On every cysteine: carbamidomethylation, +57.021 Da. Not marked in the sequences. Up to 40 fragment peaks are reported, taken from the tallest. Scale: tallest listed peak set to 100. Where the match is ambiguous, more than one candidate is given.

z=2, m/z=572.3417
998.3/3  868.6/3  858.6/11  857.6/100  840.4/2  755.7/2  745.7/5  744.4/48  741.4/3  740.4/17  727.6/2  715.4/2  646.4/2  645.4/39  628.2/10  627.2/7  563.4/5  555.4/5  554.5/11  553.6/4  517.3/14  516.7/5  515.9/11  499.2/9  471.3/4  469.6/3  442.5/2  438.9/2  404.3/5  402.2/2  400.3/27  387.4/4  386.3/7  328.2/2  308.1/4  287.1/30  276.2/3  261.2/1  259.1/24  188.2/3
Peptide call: [Delta:H(2)C(2)]-LFLVQLQEK
Reliability: 65%
Competing matches: none close
Observed mass: 1142.669 Da
Annotated peaks: y_2 276.2, y_3 404.3, y_4 517.3, y_5 645.4, y_6 744.4, y_7 857.6, b_2 287.1, b_3 400.3, b_4 499.2, b_6 740.4, b_7 868.6, y_3-H2O 386.3, y_5-NH3 628.2, a_4 471.3, precursor-H2O 2+ 563.4, y_5 iso1 646.4, b_6 iso1 741.4, y_7 iso1 858.6

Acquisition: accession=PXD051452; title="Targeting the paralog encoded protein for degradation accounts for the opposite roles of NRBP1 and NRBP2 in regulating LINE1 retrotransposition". Source species: Homo sapiens. Conditions of this sample: strain: MCF-7; material: cells; extract: immunoprecipitate, in-gel trypsin digest. Proteins were digested with trypsin. MS2 resolution: low (0.5 m/z tolerance).